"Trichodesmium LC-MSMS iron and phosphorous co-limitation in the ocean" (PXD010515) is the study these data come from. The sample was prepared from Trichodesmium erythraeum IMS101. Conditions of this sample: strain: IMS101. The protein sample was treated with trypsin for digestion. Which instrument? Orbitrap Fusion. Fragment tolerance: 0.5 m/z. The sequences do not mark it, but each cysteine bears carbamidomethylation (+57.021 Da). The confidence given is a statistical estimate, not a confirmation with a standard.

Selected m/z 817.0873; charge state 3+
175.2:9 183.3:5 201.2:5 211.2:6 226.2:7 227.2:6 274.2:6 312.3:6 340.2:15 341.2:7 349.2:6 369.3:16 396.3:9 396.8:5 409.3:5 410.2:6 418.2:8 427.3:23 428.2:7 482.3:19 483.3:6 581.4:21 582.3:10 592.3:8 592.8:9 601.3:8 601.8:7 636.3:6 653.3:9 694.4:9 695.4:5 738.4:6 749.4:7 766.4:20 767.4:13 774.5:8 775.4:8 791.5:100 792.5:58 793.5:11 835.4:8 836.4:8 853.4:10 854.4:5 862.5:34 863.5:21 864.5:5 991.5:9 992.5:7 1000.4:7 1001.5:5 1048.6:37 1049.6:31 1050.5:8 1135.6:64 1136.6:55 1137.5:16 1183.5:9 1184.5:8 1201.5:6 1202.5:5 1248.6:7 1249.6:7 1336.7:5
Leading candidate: SPQNPEISFNSLSGEAPLVIGHR, almost certain, 99%
PTMs: none | Chemical formula: C107H169N31O35 | Calculated monoisotopic mass: 2448.2397 Da | Precursor mass error: +0.1 ppm | Intensity explained: 80% | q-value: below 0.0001 | From protein: glycerophosphodiester phosphodiesterase (Tery_2777, Q110W5) | Protein's organism: Trichodesmium erythraeum
Fragment matches: 791.5 -> y7; 1135.6 -> y11; 792.5 -> y7 isotope; 1136.6 -> y11 isotope; 1048.6 -> y10; 862.5 -> y8; 1049.6 -> y10 isotope; 427.3 -> b4; 581.4 -> y5; 863.5 -> y8 isotope; 766.4 -> b7; 482.3 -> y4; 369.3 -> y3; 853.4 -> b8; 582.3 -> y5 isotope; 653.3 -> b6; 175.2 -> y1; 694.4 -> y6; 991.5 -> y9; 396.3 -> y7++; 1183.5 -> b11-H2O; 592.3 -> b11-H2O++; 836.4 -> b8-NH3; 601.3 -> b11++; 774.5 -> y7-NH3; 1184.5 -> b11-H2O isotope; 835.4 -> b8-H2O; 749.4 -> b7-NH3; 428.2 -> b4 isotope; 1000.4 -> b9; 1248.6 -> y12; 1201.5 -> b11; 312.3 -> y2; 483.3 -> y4 isotope; 410.2 -> b4-NH3; 738.4 -> a7; 636.3 -> b6-NH3; 854.4 -> b8 isotope; 1202.5 -> b11 isotope; 409.3 -> b4-H2O; 695.4 -> y6 isotope; 1001.5 -> b9 isotope